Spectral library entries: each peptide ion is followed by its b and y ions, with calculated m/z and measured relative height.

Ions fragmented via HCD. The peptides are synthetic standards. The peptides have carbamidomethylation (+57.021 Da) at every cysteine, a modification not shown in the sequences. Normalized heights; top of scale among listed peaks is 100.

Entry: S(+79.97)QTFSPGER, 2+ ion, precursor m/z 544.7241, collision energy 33
175.12,14 [y1+]
229.62,4 [y4++]
296.06,7 [b2+]
361.18,4 [y3+]
397.11,5 [b3+]
458.24,71 [y4+]
545.27,100 [y5+]
692.34,44 [y6+]
793.38,30 [y7+]

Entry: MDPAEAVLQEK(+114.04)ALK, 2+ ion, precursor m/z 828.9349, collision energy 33
147.11,19 [y1+]
247.07,18 [b2+]
260.20,10 [y2+]
331.23,9 [y3+]
344.13,7 [b3+]
415.16,13 [b4+]
544.21,15 [b5+]
573.37,25 [y4+]
615.24,25 [b6+]
702.41,31 [y5+]
705.90,38 [y12++]
714.31,15 [b7+]
830.47,50 [y6+]
943.56,100 [y7+]
1042.63,55 [y8+]
1113.66,84 [y9+]
1242.71,38 [y10+]
1313.74,21 [y11+]
1410.80,16 [y12+]

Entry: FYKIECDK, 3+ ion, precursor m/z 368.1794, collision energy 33
147.11,24 [y1+]
262.14,31 [y2+]
311.14,2 [b2+]
396.70,22 [y6++]
422.17,75 [y3+]
478.23,4 [y7++]
551.21,51 [y4+]
552.32,1 [b4+]
664.30,100 [y5+]
792.39,18 [y6+]

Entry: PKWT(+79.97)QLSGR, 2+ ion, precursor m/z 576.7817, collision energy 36
175.12,24 [y1+]
226.15,100 [b2+]
232.14,7 [y2+]
319.17,20 [y3+]
412.23,33 [b3+]
432.26,34 [y4+]
560.32,52 [y5+]
927.41,6 [y7+]

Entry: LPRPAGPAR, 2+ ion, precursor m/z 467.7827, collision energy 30
175.12,55 [y1+]
211.14,4 [b2+]
284.66,5 [y6++]
345.21,4 [b7++]
362.71,22 [y7++]
367.25,25 [b3+]
380.73,5 [b8++]
400.23,5 [y4+]
411.24,20 [y8++]
471.27,2 [y5+]
535.34,3 [b5+]
568.32,100 [y6+]
592.36,19 [b6+]
760.45,35 [b8+]

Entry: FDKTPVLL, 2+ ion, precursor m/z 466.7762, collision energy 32
132.10,100 [y1+]
245.19,78 [y2+]
263.10,13 [b2+]
295.15,23 [b5++]
344.69,3 [b6++]
391.20,27 [b3+]
441.31,17 [y4+]
492.25,52 [b4+]
589.30,27 [b5+]
670.45,5 [y6+]
688.37,84 [b6+]
785.48,9 [y7+]
801.45,17 [b7+]

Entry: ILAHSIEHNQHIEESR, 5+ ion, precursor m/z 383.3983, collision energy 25
175.12,5 [y1+]
218.14,3 [b4++]
227.18,5 [b2+]
262.15,30 [y2+]
317.16,14 [y5++]
338.17,3 [y8+++]
383.85,14 [y9+++]
385.69,14 [y6++]
391.19,32 [y3+]
426.87,5 [y10+++]
427.55,5 [b11+++]
449.72,3 [y7++]
464.56,5 [y11+++]
493.57,47 [y12+++]
506.74,24 [y8++]
520.24,80 [y4+]
522.30,3 [b5+]
539.26,100 [y13+++]
562.94,44 [y14+++]
572.30,5 [b10++]
575.27,26 [y9++]
633.32,27 [y5+]
639.79,17 [y10++]
696.34,8 [y11++]
739.85,32 [y12++]
770.38,12 [y6+]
898.44,3 [y7+]
1012.48,3 [y8+]

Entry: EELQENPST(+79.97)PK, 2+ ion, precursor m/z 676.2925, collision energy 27
147.11,3 [y1+]
244.17,31 [y2+]
259.09,52 [b2+]
372.18,10 [b3+]
425.18,8 [y3+]
490.71,10 [y8++]
500.24,4 [b4+]
512.21,8 [y4+]
547.25,29 [y9++]
609.26,100 [y5+]
629.28,8 [b5+]
723.31,53 [y6+]
743.32,5 [b6+]
852.35,35 [y7+]
980.41,4 [y8+]
1093.49,31 [y9+]

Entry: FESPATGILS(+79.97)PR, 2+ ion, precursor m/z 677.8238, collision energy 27
175.12,13 [y1+]
272.17,72 [y2+]
277.12,100 [b2+]
364.15,53 [b3+]
439.17,18 [y3+]
496.25,96 [y9++]
539.77,98 [y10++]
552.25,23 [y4+]
633.29,7 [b6+]
665.34,14 [y5+]
722.36,50 [y6+]
823.41,64 [y7+]
894.44,28 [y8+]
991.50,97 [y9+]
1078.53,59 [y10+]
1207.57,9 [y11+]

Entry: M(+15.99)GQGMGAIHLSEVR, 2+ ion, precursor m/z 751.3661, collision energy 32
175.12,27 [y1+]
205.06,13 [b2+]
274.19,46 [y2+]
333.12,21 [b3+]
390.14,14 [b4+]
403.23,8 [y3+]
490.26,40 [y4+]
491.28,13 [y9++]
585.31,10 [y11++]
603.35,39 [y5+]
649.34,10 [y12++]
677.85,12 [y13++]
740.40,97 [y6+]
762.33,5 [b8+]
853.49,39 [y7+]
899.39,7 [b9+]
924.53,22 [y8+]
981.55,100 [y9+]
1012.47,5 [b10+]
1112.59,26 [y10+]
1169.61,83 [y11+]
1228.54,10 [b12+]
1297.67,4 [y12+]
1354.69,7 [y13+]

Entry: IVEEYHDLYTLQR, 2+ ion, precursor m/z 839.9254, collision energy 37
175.12,34 [y1+]
213.16,49 [b2+]
303.18,10 [y2+]
342.20,20 [b3+]
416.26,16 [y3+]
471.24,12 [b4+]
517.31,28 [y4+]
523.27,30 [y8++]
604.81,7 [y9++]
680.37,43 [y5+]
783.38,7 [y12++]
793.46,87 [y6+]
886.39,11 [b7+]
908.48,100 [y7+]
1045.54,63 [y8+]
1208.61,28 [y9+]
1337.65,11 [y10+]
1466.69,19 [y11+]

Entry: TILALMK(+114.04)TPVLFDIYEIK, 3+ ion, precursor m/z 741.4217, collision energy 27
147.11,5 [y1+]
215.14,100 [b2+]
260.20,11 [y2+]
328.22,40 [b3+]
333.20,1 [y5++]
389.24,6 [y3+]
399.26,34 [b4+]
464.24,4 [y7++]
512.34,12 [b5+]
520.79,3 [y8++]
542.32,2 [b9++]
552.30,15 [y4+]
591.85,1 [b10++]
618.85,27 [y10++]
643.38,7 [b6+]
665.39,14 [y5+]
669.37,10 [y11++]
780.41,27 [y6+]
790.44,21 [y12++]
855.96,36 [y13++]
885.52,5 [b7+]
912.50,25 [y14++]
927.48,49 [y7+]
948.02,25 [y15++]
986.57,8 [b8+]
1004.56,49 [y16++]
1040.57,43 [y8+]
1139.63,7 [y9+]
1182.69,5 [b10+]
1236.69,77 [y10+]
1295.78,2 [b11+]
1337.74,31 [y11+]
1579.87,4 [y12+]
1710.91,1 [y13+]

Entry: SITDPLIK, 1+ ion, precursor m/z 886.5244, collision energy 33
147.11,10 [y1+]
201.12,17 [b2+]
260.20,28 [y2+]
373.28,4 [y3+]
417.20,12 [b4+]
470.33,100 [y4+]
514.25,15 [b5+]
585.36,4 [y5+]
627.33,27 [b6+]
686.41,8 [y6+]
740.42,11 [b7+]

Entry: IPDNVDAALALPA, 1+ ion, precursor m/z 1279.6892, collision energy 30
187.11,6 [y2+]
211.14,3 [b2+]
440.21,11 [b4+]
539.28,23 [b5+]
654.31,20 [b6+]
725.35,21 [b7+]
796.38,100 [b8+]
909.47,32 [b9+]
980.50,63 [b10+]
1093.59,11 [b11+]